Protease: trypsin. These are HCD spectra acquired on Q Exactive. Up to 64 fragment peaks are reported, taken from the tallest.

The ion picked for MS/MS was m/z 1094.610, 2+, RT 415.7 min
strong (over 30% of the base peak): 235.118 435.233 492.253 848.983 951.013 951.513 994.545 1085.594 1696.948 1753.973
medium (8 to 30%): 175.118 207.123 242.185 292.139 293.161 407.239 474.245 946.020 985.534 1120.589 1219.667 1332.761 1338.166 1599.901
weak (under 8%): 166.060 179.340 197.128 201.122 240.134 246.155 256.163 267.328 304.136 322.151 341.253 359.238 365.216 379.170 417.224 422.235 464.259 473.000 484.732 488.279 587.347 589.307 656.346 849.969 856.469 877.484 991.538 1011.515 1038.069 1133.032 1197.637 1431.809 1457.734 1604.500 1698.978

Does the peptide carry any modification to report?
Nope.

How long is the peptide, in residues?
Number of residues: 20.

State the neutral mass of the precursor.
By the relation M = (m/z − 1.00728) × 2, M is 2187.205 Da.

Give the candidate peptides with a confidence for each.
1. LSPHGPPAVLVEQYIVEIAR, confident, 99%

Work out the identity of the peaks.
175.118 = y1, 201.122 = b2, 207.123 = internal-PH-CO, 235.118 = internal-PH, 246.155 = y2, 292.139 = internal-PHG, 304.136 = internal-SPH-H2O, 322.151 = internal-SPH, 359.238 = y3, 365.216 = internal-PPAV, 379.170 = internal-SPHG, 407.239 = a4, 417.224 = b4-H2O, 435.233 = b4, 464.259 = a5, 474.245 = b5-H2O, 488.279 = y4, 492.253 = b5, 587.347 = y5, 589.307 = b6, 848.983 = y15++, 856.469 = b9, 877.484 = y16++, 946.020 = y17++, 985.534 = y18-H2O++, 991.538 = y8, 994.545 = y18++, 1038.069 = y19++, 1085.594 = prec-H2O++, 1120.589 = y9, 1219.667 = y10, 1431.809 = y12, 1599.901 = y14, 1696.948 = y15, 1753.973 = y16